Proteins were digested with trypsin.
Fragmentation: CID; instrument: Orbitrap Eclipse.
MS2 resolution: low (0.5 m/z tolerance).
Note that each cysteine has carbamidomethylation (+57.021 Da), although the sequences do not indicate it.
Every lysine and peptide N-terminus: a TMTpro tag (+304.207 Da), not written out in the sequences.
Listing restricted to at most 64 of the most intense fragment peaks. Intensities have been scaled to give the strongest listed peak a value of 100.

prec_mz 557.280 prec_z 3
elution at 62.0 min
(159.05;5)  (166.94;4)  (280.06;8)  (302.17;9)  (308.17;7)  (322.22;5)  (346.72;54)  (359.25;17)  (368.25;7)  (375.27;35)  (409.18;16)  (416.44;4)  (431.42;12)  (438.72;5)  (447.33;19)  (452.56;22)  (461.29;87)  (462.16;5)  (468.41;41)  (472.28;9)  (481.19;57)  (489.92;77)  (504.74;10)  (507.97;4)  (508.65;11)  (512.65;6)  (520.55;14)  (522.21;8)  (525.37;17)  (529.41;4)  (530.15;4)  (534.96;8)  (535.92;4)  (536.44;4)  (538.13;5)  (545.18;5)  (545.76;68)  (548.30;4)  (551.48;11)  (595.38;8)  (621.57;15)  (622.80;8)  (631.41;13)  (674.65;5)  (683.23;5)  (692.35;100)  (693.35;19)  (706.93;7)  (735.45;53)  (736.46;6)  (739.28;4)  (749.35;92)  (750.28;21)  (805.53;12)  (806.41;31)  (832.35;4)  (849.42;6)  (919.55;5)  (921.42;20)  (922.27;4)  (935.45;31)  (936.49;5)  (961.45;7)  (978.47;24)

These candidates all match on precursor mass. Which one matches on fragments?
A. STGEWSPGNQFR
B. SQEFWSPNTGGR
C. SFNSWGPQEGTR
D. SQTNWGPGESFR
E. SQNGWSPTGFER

Option D.

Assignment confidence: almost certain
Matched peaks:
322.22: y2
409.18: y3
595.38: y5
692.35: y6
346.72: y6++
749.35: y7
375.27: y7++
935.45: y8
468.41: y8++
525.37: y9++
735.45: b4
921.42: b5
461.29: b5++
978.47: b6
489.92: b6++
961.45: b6-NH3
529.41: b7-H2O++
551.48: prec-H2O+++
159.05: Imm-W
693.35: y6 isotope
736.46: b4 isotope
750.28: y7 isotope
922.27: b5 isotope
936.49: y8 isotope